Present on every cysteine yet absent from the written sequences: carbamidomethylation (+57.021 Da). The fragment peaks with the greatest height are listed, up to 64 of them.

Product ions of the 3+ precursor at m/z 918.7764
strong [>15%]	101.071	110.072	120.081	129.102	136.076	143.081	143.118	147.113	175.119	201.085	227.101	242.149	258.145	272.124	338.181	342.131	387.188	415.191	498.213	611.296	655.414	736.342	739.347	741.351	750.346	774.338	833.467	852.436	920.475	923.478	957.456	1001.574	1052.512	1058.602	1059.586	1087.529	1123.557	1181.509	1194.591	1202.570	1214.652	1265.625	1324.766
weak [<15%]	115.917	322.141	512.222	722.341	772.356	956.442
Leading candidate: TGLDMANASLLDEGTAAAEALQLCYR, 0.99
Modified residues: only the fixed ones; Elemental formula: C115H188N32O42S2; Calculated mass: 2753.3000 Da; Matched intensity: 63%; Bonds covered: 15 of 25; Measured neutral mass: 2753.307 Da
Matched peaks: imm. Q at 101.07 | imm. Y at 136.08 | internal AA at 143.08 | y1 at 175.12 | internal AE at 201.09 | internal LQ at 242.15 | internal AAE at 272.12 | y2 at 338.18 | b4 at 387.19 | y3 at 498.21 | y4 at 611.30 | y5 at 739.35 | b8 at 774.34 | y6 at 852.44 | y7 at 923.48 | b10-H2O at 956.44 | y8 at 1052.51 | b11 at 1087.53 | y9 at 1123.56 | y10 at 1194.59 | b12 at 1202.57 | y11 at 1265.63

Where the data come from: The biological material was derived from Homo sapiens. Conditions of this sample: material: liver tissue; method: LC-MS/MS, Q Exactive HF. The experiment used HCD for fragmentation.